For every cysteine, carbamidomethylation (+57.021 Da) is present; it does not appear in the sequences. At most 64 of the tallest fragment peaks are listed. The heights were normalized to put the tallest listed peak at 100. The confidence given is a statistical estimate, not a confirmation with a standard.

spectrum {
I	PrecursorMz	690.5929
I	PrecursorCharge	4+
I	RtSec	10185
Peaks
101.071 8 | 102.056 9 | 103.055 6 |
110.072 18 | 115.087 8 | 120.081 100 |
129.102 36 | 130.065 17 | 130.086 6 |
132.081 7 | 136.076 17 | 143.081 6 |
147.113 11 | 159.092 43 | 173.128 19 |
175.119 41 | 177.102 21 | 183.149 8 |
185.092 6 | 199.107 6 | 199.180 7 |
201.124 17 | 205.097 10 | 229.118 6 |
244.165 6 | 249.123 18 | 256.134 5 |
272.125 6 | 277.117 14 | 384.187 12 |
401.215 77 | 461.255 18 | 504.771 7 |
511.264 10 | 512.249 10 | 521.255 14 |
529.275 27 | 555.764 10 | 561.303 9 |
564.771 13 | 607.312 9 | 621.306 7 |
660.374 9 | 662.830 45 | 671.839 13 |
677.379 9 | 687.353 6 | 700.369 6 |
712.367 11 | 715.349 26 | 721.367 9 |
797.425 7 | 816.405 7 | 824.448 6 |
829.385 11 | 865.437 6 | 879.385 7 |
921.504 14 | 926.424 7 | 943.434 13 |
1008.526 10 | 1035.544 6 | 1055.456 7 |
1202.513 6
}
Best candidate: GFIKDVHEDSLTVVFENNWQPER
Estimated confidence: near certain, 99%
Calculated monoisotopic mass: 2758.3351 Da | Explained intensity: 72% | Cleavages seen: 15 of 22 | From protein: RNA-binding protein FXR1 (FXR1, P51114) | Location: 18-40 | Taxon: Homo sapiens | Observed mass: 2758.342 Da | Stretches of unproven order: G1-F2, I3-D5, E8-D9, V14-E16, P21-E22
Matched peaks:
120.081,F immonium
401.215,y3+
662.830,b12-H2O++
159.092,W immonium
175.119,y1+
529.275,y4+
715.349,y5+
177.102,a2+
173.128,int(SL-CO)
249.123,int(FE-CO)
110.072,H immonium
201.124,int(SL)
277.117,int(FE)
521.255,b9++
564.771,b10++
943.434,y7+
671.839,b12++
384.187,y3-NH3+
712.367,b13-H2O++
829.385,y6+
205.097,b2+
512.249,y4-NH3+
555.764,b10-H2O++
511.264,y4-H2O+
561.303,b5+
102.056,E immonium
660.374,b6+
721.367,b13++
101.071,Q immonium
797.425,b7+
926.424,y7-NH3+
816.405,y13++
1055.456,y8-NH3+
621.306,b11++
1202.513,y9-NH3+
256.134,y4-H2O++

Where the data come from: This one is from Homo sapiens. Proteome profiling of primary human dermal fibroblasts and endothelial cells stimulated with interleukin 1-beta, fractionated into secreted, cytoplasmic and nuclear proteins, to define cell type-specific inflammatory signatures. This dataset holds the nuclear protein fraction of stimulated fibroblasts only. Proteolytic enzyme: trypsin. Fragmentation | HCD.